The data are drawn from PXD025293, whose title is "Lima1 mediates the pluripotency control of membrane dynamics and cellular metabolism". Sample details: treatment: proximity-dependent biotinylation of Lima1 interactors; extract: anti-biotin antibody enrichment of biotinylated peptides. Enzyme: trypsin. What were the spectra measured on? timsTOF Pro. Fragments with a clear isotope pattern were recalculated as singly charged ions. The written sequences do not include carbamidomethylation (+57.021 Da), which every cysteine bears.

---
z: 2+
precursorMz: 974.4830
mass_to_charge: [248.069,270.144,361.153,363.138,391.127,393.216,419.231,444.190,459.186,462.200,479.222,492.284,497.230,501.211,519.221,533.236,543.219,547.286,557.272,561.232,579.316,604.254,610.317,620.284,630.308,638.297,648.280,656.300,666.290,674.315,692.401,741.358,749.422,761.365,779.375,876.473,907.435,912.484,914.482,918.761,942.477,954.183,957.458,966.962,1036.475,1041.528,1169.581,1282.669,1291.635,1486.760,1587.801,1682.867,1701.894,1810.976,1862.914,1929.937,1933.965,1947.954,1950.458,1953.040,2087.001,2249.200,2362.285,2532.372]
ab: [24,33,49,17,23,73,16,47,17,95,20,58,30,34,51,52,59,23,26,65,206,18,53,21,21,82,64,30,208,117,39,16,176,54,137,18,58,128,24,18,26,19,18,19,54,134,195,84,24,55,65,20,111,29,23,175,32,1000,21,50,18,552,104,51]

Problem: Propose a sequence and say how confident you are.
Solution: SCLTGFLQEYGLSVM[Oxidation]VK
Match confidence: confident, 99%
Runners-up: n/a

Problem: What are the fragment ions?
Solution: 248.07 b2 | 361.15 b3 | 393.22 y3 | 419.23 int LTGF | 444.19 b4-H2O | 462.20 b4 | 492.28 y4 | 501.21 b5-H2O | 519.22 b5 | 579.32 y5 | 638.30 a6 | 648.28 b6-H2O | 666.29 b6 | 692.40 y6 | 749.42 y7 | 761.37 b7-H2O | 779.38 b7 | 907.44 b8 | 912.48 y8 | 942.48 precursor-CH4SO++ | 1036.48 b9 | 1041.53 y9 | 1169.58 y10 | 1282.67 y11 | 1486.76 y13 | 1587.80 y14 | 1682.87 y15-H2O | 1947.95 precursor